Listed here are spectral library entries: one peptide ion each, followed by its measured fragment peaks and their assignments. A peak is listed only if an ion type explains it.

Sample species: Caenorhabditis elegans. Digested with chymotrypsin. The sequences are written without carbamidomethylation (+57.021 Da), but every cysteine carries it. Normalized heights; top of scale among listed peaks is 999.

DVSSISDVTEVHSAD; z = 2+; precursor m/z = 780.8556
mz=173.13, int=94, assignment=int. SI-CO
mz=187.11, int=999, assignment=a(2)
mz=201.12, int=87, assignment=int. SI
mz=209.14, int=75, assignment=int. VH-CO
mz=215.10, int=835, assignment=b(2)
mz=225.10, int=208, assignment=int. HS
mz=237.13, int=149, assignment=int. VH
mz=284.12, int=247, assignment=b(3)-H2O
mz=302.14, int=135, assignment=b(3)
mz=324.17, int=53, assignment=int. VHS
mz=330.17, int=50, assignment=int. VTE
mz=371.16, int=327, assignment=b(4)-H2O
mz=389.17, int=61, assignment=b(4)
mz=403.18, int=66, assignment=int. SISD
mz=411.16, int=168, assignment=y(4)-H2O
mz=429.17, int=631, assignment=y(4)
mz=467.23, int=76, assignment=int. TEVH
mz=484.24, int=74, assignment=b(5)-H2O
mz=528.24, int=152, assignment=y(5)
mz=657.29, int=79, assignment=y(6)
mz=758.33, int=180, assignment=y(7)
mz=857.40, int=75, assignment=y(8)
mz=972.43, int=96, assignment=y(9)
mz=1041.45, int=105, assignment=y(10)-H2O
mz=1059.46, int=374, assignment=y(10)
mz=1172.55, int=60, assignment=y(11)
mz=1259.58, int=52, assignment=y(12)
mz=1346.61, int=63, assignment=y(13)
Confidence: 0.99